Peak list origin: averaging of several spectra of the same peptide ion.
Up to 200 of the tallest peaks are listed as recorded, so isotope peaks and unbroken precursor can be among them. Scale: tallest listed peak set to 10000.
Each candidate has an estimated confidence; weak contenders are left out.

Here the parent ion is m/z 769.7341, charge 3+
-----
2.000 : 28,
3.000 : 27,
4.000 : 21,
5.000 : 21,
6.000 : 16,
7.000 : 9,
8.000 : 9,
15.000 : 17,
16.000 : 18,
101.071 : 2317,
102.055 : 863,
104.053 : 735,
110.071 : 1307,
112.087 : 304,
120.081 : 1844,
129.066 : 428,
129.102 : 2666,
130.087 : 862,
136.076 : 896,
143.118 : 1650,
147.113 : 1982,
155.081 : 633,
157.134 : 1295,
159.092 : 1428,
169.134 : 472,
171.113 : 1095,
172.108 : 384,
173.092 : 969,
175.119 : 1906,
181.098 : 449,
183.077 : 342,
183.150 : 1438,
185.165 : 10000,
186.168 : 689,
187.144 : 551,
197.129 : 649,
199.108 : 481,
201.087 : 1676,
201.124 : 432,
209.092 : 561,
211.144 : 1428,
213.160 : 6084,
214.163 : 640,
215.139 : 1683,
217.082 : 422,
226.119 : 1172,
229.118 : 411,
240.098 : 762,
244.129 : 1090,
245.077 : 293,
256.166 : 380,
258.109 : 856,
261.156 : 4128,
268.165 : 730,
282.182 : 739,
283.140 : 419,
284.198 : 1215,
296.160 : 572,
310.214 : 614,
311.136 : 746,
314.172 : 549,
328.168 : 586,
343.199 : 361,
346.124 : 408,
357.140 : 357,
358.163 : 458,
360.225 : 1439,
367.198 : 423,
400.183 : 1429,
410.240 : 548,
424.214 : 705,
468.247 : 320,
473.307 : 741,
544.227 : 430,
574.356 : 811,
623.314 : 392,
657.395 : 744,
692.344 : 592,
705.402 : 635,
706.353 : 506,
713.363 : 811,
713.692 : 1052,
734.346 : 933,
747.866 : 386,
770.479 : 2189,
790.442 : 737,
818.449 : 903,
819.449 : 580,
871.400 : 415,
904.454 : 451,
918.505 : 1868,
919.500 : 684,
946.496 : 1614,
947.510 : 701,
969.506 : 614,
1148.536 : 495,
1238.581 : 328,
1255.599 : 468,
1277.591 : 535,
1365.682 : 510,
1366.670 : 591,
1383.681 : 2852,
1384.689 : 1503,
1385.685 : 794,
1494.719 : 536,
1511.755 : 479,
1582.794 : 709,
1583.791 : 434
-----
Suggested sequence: VLAEQALAQPTTDELMTLVNK plus a sodium ion in place of a proton (+21.982 Da), site not determined
ID confidence: 0.99
Other contenders: none
Protein: Phosphoenolpyruvate-protein phosphotransferase (ptsI, P08839) | Location: 547-567 | Organism: Escherichia coli
Peak labels: imm Q 101.071 | imm E 102.055 | imm M 104.053 | y1-H2O 129.102 | y1-NH3 130.087 | y1 147.113 | internal PT-CO 171.113 | internal AE-CO 173.092 | internal PT-H2O 181.098 | internal AE-H2O 183.077 | a2 185.165 | a2 13C 186.168 | internal TL-CO 187.144 | internal TL-H2O 197.129 | internal PT 199.108 | internal AE 201.087 | b2 213.160 | b2 13C 214.163 | internal TL 215.139 | internal TD 217.082 | internal QP 226.119 | internal EQ-H2O 240.098 | y2-NH3 244.129 | internal ALA 256.166 | internal EQ 258.109 | y2 261.156 | b3 284.198 | internal LAE-H2O 296.160 | internal LAE 314.172 | y3-NH3 343.199 | y3 360.225 | internal AEQA 400.183 | internal LAQP 410.240 | y4 473.307 | y5 574.356 | y12++ 692.344 | y6 705.402 | y13-NH3++ 747.866 | y8 969.506 | y12-H2O 1365.682 | y12-H2O 13C 1366.670 | y12 1383.681 | y12 13C 1384.689 | y12 13C2 1385.685 | y13-NH3 1494.719 | y13 1511.755

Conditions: Sample species: Escherichia coli. Frag. method: HCD.